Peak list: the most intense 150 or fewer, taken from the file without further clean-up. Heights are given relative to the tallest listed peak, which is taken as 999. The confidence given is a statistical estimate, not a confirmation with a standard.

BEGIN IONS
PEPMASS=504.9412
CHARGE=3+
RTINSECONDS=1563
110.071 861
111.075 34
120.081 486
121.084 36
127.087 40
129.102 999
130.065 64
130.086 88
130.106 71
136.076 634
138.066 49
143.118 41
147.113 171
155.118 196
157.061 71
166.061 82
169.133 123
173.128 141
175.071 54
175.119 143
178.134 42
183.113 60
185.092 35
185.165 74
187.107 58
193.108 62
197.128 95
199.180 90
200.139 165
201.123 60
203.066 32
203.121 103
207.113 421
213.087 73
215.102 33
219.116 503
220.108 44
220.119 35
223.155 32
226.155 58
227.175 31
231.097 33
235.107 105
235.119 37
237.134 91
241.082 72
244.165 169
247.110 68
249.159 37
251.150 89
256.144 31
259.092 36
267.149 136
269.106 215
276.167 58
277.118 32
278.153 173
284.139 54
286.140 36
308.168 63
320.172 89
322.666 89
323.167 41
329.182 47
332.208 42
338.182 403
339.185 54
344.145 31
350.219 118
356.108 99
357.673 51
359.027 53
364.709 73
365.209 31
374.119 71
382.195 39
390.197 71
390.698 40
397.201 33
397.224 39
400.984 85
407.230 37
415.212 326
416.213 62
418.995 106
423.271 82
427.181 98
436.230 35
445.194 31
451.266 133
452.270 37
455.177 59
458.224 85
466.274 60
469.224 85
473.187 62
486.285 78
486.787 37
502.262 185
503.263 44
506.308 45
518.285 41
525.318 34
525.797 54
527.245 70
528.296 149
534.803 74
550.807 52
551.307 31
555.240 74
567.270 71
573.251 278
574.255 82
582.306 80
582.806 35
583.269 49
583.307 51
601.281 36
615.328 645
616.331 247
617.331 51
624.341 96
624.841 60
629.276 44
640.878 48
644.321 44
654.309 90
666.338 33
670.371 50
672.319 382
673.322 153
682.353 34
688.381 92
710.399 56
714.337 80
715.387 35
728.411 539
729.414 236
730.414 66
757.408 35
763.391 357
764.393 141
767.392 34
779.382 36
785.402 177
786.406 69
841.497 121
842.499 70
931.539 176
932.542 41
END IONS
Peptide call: AKEEDVLLSLHMK
Confidence in the match: 0.99
Not ruled out: none close
Mods: none
Formula: C66H113N17O21S
Share of listed intensity explained: 47%
Taxon: Aliivibrio salmonicida
Precursor neutral mass: 1511.802 Da
Order not fixed by the main ion series: A1-K2
What each peak is: 110.071 = imm(H), 111.075 = imm(H) iso1, 129.102 = y_1-18, 130.086 = y_1-17, 130.106 = y_1-18 iso1, 147.113 = y_1, 183.113 = b_2-17, 200.139 = b_2, 278.153 = y_2, 308.168 = y_5(2+), 320.172 = SLH-18 internal, 329.182 = b_3, 338.182 = SLH internal, 339.185 = SLH internal iso1, 344.145 = EDV internal, 356.108 = EED-18 internal, 364.709 = y_6(2+), 365.209 = y_6(2+) iso1, 374.119 = EED internal, 397.201 = y_3-18, 415.212 = y_3, 416.213 = y_3 iso1, 451.266 = LSLH internal, 452.270 = LSLH internal iso1, 458.224 = b_4, 469.224 = SLHM internal, 473.187 = EEDV internal, 528.296 = y_4, 555.240 = b_5-18, 573.251 = b_5, 574.255 = b_5 iso1, 615.328 = y_5, 616.331 = y_5 iso1, 617.331 = y_5 iso2, 644.321 = a_6, 654.309 = b_6-18, 672.319 = b_6, 673.322 = b_6 iso1, 710.399 = y_6-18, 728.411 = y_6, 729.414 = y_6 iso1, 730.414 = y_6 iso2, 757.408 = a_7, 767.392 = b_7-18, 785.402 = b_7, 786.406 = b_7 iso1, 841.497 = y_7, 842.499 = y_7 iso1
Probable second peptide in the scan: M(+15.99)VPVMFNR/2 at m/z 505.25, with 175.119 = y_1, 247.110 = b_2, 436.230 = y_3, 567.270 = y_4, 666.338 = y_5, 763.391 = y_6

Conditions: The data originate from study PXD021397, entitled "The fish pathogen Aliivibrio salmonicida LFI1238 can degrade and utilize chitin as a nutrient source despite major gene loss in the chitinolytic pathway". Sample species: Aliivibrio salmonicida LFI1238. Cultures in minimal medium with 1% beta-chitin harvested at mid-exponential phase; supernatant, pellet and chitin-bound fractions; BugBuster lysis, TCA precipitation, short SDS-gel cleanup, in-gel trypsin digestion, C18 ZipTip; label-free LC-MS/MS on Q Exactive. Sample conditions: strain: LFI1238; medium: minimal medium with 1% beta-chitin as sole carbon source; time: mid-exponential phase. The digest was prepared with trypsin. Acquisition details: instrument Q Exactive, fragmentation HCD.